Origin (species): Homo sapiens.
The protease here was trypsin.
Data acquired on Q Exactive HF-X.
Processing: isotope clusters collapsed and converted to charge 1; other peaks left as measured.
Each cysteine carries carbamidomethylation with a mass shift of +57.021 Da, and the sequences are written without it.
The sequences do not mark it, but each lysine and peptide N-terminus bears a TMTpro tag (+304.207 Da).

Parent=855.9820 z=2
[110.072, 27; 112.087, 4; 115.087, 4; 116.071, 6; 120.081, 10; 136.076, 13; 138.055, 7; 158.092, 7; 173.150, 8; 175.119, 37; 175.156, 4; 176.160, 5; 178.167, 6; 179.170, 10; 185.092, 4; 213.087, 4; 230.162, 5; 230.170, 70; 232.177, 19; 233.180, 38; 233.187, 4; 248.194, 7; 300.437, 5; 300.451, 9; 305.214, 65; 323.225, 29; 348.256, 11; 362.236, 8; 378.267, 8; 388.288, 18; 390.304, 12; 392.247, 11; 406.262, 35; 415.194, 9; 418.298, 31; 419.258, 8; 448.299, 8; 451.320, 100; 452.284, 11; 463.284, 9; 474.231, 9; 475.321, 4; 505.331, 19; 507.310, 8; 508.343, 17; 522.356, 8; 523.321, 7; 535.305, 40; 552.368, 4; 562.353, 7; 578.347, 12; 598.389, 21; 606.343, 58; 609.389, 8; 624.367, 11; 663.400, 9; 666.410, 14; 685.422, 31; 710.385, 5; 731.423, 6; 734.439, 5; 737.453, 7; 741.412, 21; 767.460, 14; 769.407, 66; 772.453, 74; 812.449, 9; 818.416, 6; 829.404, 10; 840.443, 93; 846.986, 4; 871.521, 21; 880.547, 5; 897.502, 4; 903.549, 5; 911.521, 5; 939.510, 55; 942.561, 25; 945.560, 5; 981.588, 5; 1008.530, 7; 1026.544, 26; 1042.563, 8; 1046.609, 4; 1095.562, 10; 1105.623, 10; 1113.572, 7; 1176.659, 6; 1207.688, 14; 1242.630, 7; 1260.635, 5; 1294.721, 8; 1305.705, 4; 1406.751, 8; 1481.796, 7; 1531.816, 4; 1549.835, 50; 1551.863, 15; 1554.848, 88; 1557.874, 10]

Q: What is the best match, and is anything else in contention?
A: TEAYAVSSFK (confident)

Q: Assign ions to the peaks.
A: 120.081 [immonium F], 136.076 [immonium Y], 305.214 [tag ion], 378.267 [a1], 406.262 [b1], 451.320 [y1], 507.310 [a2], 535.305 [b2], 578.347 [a3], 598.389 [y2], 606.343 [b3], 685.422 [y3], 741.412 [a4], 769.407 [b4], 772.453 [y4], 812.449 [a5], 840.443 [b5], 871.521 [y5], 911.521 [a6], 939.510 [b6], 942.561 [y6], 1008.530 [b7-H2O], 1026.544 [b7], 1095.562 [b8-H2O], 1105.623 [y7], 1113.572 [b8], 1176.659 [y8], 1242.630 [b9-H2O], 1260.635 [b9], 1305.705 [y9]

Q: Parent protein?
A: Titin (TTN, Q8WZ42), residues 33418 to 33427.

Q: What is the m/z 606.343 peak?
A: The signal at m/z 606.343 corresponds to b3, namely the first 3 residues (TEA), charge 1+.

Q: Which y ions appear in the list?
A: y1, y2, y3, y4, y5, y6, y7, y8 and y9.